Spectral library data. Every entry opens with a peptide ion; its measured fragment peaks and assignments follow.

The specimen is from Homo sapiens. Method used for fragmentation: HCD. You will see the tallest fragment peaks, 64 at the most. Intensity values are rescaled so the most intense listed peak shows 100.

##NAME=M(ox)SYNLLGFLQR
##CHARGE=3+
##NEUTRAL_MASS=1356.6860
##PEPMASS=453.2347
    (120.081 18) "immonium F"
    (175.119 8) "y1+"
    (177.102 8) "int. GF-CO"
    (205.097 3) "int. GF"
    (233.165 2)
    (235.075 5) "b2+"
    (242.150 2) "int. LQ"
    (286.151 4) "y2-NH3+"
    (303.177 13) "y2+"
    (318.180 2) "int. LGF"
    (365.144 2) "int. SYN"
    (398.137 3) "b3+"
    (416.261 23) "y3+"
    (448.182 2) "b4-CH4SO+"
    (454.971 3)
    (464.967 4)
    (484.185 2) "a4+"
    (494.169 2) "b4-H2O+"
    (512.181 19) "b4+"
    (544.241 2)
    (561.264 6) "b5-CH4SO+"
    (563.331 11) "y4+"
    (580.248 2)
    (590.230 2)
    (597.271 4) "a5+"
    (603.328 3) "y5-NH3+"
    (607.254 6) "b5-H2O+"
    (608.240 7) "b5-NH3+"
    (620.351 100) "y5+"
    (625.265 48) "b5+"
    (733.433 5) "y6+"
    (795.370 1) "b7+"
Estimated confidence: 99%

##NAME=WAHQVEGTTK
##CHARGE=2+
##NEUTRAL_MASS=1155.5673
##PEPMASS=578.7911
    (110.072 19) "immonium H"
    (129.102 11) "y1-H2O+"
    (130.065 6)
    (130.086 5) "y1-NH3+"
    (138.066 2)
    (147.113 11) "y1+"
    (155.092 1)
    (158.096 3)
    (159.091 10) "immonium W"
    (170.059 2)
    (209.104 6) "int. AH"
    (213.102 2)
    (230.128 8) "a2+"
    (230.149 2) "y2-H2O+"
    (241.096 4)
    (248.160 9) "y2+"
    (249.098 1)
    (258.123 5) "b2+"
    (266.124 9) "int. HQ"
    (337.162 1) "int. AHQ"
    (349.208 1) "y3+"
    (351.192 1)
    (355.070 3)
    (356.069 3)
    (357.066 1)
    (365.194 1) "int. HQV"
    (377.172 3) "b3-H2O+"
    (395.182 18) "b3+"
    (406.231 10) "y4+"
    (412.210 3)
    (432.219 1)
    (432.714 7)
    (433.710 1)
    (441.227 9) "y8-H2O++"
    (450.232 100) "y8++"
    (454.974 1)
    (468.234 3)
    (476.748 1) "y9-H2O++"
    (477.231 1)
    (485.751 16) "y9++"
    (494.237 3) "int. HQVE"
    (502.742 2)
    (504.740 1)
    (506.214 1) "b4-NH3+"
    (523.240 6) "b4+"
    (535.272 8) "y5+"
    (561.275 10)
    (569.788 7) "precursor-H2O++"
    (570.278 27) "precursor-NH3++"
    (616.327 2) "y6-H2O+"
    (622.308 4) "b5+"
    (634.341 21) "y6+"
    (727.359 1)
    (734.318 2) "b6-NH3+"
    (735.338 3)
    (744.388 8) "y7-H2O+"
    (745.373 11) "y7-NH3+"
    (751.352 3) "b6+"
    (762.398 25) "y7+"
    (874.397 1)
    (891.418 1) "b8-H2O+"
    (899.455 19) "y8+"
    (909.421 3) "b8+"
    (970.490 8) "y9+"
Estimated confidence: 99%

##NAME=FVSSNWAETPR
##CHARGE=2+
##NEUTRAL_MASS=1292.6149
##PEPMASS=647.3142
    (101.071 6)
    (102.055 10) "immonium E"
    (110.071 10)
    (116.071 6)
    (120.081 100) "immonium F"
    (127.087 8)
    (129.103 10)
    (136.076 23)
    (143.118 6)
    (147.113 8)
    (155.081 19)
    (169.134 17)
    (171.113 8)
    (171.149 6)
    (173.092 12) "int. AE-CO"
    (173.129 6)
    (175.119 8) "y1+"
    (181.139 5)
    (183.149 8)
    (185.128 6)
    (187.145 6)
    (196.145 6)
    (197.128 9)
    (201.087 10) "int. AE"
    (201.123 7)
    (219.149 66) "a2+"
    (226.156 3)
    (228.134 6)
    (247.145 18) "b2+"
    (254.150 6)
    (255.145 8) "y2-NH3+"
    (272.172 24) "y2+"
    (278.191 33)
    (325.188 5)
    (337.189 6)
    (373.221 11) "y3+"
    (476.285 3)
    (479.267 7)
    (502.264 11) "y4+"
    (573.299 27) "y5+"
    (578.328 8)
    (608.815 3)
    (609.258 10)
    (635.321 7)
    (657.841 9)
    (707.373 13)
    (734.385 11)
    (742.891 9)
    (743.395 10)
    (759.379 16) "y6+"
    (808.411 6)
    (809.416 6)
    (873.417 15) "y7+"
    (881.432 9)
    (886.444 13)
    (956.503 7)
    (960.442 12) "y8+"
    (1002.500 5)
    (1003.471 6)
    (1030.461 3) "y9-NH3+"
    (1047.485 84) "y9+"
    (1116.535 7)
    (1146.561 5) "y10+"
    (1215.602 8)
Estimated confidence: 99%

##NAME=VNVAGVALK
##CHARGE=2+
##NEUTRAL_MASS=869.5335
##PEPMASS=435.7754
    (110.061 4)
    (127.087 5)
    (129.103 17) "y1-H2O+"
    (130.087 8) "y1-NH3+"
    (141.103 4)
    (143.118 3) "int. VA-CO"
    (147.113 17) "y1+"
    (157.097 4) "int. GV"
    (157.134 3)
    (169.097 26)
    (171.114 3) "int. VA"
    (175.119 6)
    (183.113 4)
    (185.165 10)
    (186.124 21) "a2+"
    (197.092 33) "b2-NH3+"
    (199.145 4)
    (213.160 5)
    (214.119 100) "b2+"
    (228.135 34) "int. VAG"
    (239.176 3)
    (240.134 3)
    (242.186 5) "y2-H2O+"
    (260.197 20) "y2+"
    (266.151 2)
    (268.166 23)
    (271.176 6)
    (284.161 3)
    (285.157 3) "int. NVA"
    (294.182 21)
    (296.161 4) "b3-NH3+"
    (296.197 5)
    (299.172 24) "int. AGVA"
    (299.208 5)
    (313.187 14) "b3+"
    (313.224 6) "y3-H2O+"
    (327.202 3) "int. VAGV"
    (331.234 27) "y3+"
    (339.203 13)
    (341.219 7) "int. GVAL"
    (342.178 2) "int. NVAG"
    (353.218 3)
    (367.235 6)
    (370.246 4)
    (384.261 12)
    (396.230 2)
    (398.241 6)
    (412.255 13)
    (430.304 5) "y4+"
    (466.304 3)
    (467.258 3)
    (472.290 9)
    (483.328 3)
    (487.325 50) "y5+"
    (495.253 3)
    (511.324 3)
    (558.362 56) "y6+"
    (560.307 4)
    (642.395 4)
    (657.430 46) "y7+"
    (659.381 13)
    (667.409 2)
    (754.446 5) "y8-NH3+"
    (771.474 18) "y8+"
Estimated confidence: 99%

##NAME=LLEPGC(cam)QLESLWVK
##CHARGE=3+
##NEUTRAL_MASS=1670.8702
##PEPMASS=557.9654
    (101.072 34) "immonium Q"
    (102.056 35) "immonium E"
    (116.017 19)
    (120.081 68)
    (129.066 21)
    (129.103 53) "y1-H2O+"
    (130.087 43) "y1-NH3+"
    (133.044 24) "immonium C(cam)"
    (136.076 59)
    (143.118 11)
    (147.113 78) "y1+"
    (155.082 15) "int. PG"
    (159.092 51) "immonium W"
    (172.108 12)
    (173.129 16) "int. SL-CO"
    (183.150 12)
    (185.165 38)
    (197.130 28)
    (199.181 100) "a2+"
    (201.125 21) "int. SL"
    (211.145 15)
    (213.160 16)
    (215.140 44) "int. LE-CO"
    (221.129 11)
    (227.176 92) "b2+"
    (228.135 18)
    (234.146 11)
    (243.134 27) "int. LE"
    (246.182 45) "y2+"
    (260.198 14)
    (315.112 22) "int. PGC(cam)"
    (321.668 11)
    (330.168 11) "int. LES"
    (332.139 15)
    (335.666 16)
    (347.229 11)
    (356.219 37) "b3+"
    (387.203 13) "int. SLW"
    (393.250 13)
    (432.262 38) "y3+"
    (443.172 30) "int. PGC(cam)Q"
    (479.866 13)
    (480.869 19)
    (498.237 11)
    (510.292 18) "b5+"
    (510.771 12)
    (516.247 11) "int. ESLW"
    (545.342 13) "y4+"
    (556.255 13) "int. PGC(cam)QL"
    (565.336 16)
    (632.379 60) "y5+"
    (641.311 16)
    (658.838 28) "y11++"
    (667.283 14)
    (668.392 19)
    (670.322 17) "b6+"
    (685.426 14)
    (743.416 19) "y6-H2O+"
    (754.395 17)
    (757.286 14)
    (761.420 94) "y6+"
    (784.492 13)
    (798.381 20) "b7+"
    (874.504 34) "y7+"
Estimated confidence: 99%

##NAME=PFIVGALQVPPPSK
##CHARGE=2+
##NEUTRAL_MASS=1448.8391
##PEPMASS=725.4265
    (110.072 1)
    (120.081 3) "immonium F"
    (129.102 2) "y1-H2O+"
    (136.075 2)
    (147.112 1) "y1+"
    (157.133 1) "int. AL-CO"
    (159.091 1)
    (173.130 1)
    (185.127 2) "int. AL"
    (185.164 2) "int. IV-CO"
    (195.112 2) "int. PP"
    (201.122 1)
    (213.159 1) "int. IV"
    (217.133 30) "a2+"
    (226.115 1)
    (233.163 2)
    (245.128 61) "b2+"
    (261.156 2)
    (262.151 1)
    (277.119 1)
    (284.007 3)
    (299.060 5)
    (300.155 2)
    (305.993 2)
    (313.022 2)
    (331.195 6) "y3+"
    (339.024 1)
    (344.193 1)
    (353.000 1)
    (355.067 1)
    (358.211 35) "b3+"
    (397.207 3)
    (410.239 1) "y4-H2O+"
    (428.249 18) "y4+"
    (452.244 2)
    (454.979 1)
    (457.281 9) "b4+"
    (469.278 3)
    (487.189 1)
    (507.293 5) "y5-H2O+"
    (507.970 2)
    (509.991 45)
    (514.301 3) "b5+"
    (522.971 2)
    (525.303 100) "y5+"
    (568.342 2)
    (576.232 2)
    (585.337 8) "b6+"
    (590.898 2)
    (608.208 2)
    (624.366 7) "y6+"
    (698.420 5) "b7+"
    (752.435 2) "y7+"
    (826.489 3) "b8+"
    (864.887 2)
    (865.512 8) "y8+"
    (913.985 2)
    (925.547 3) "b9+"
    (936.546 5) "y9+"
    (993.573 34) "y10+"
    (1092.637 20) "y11+"
    (1205.722 13) "y12+"
Estimated confidence: 99%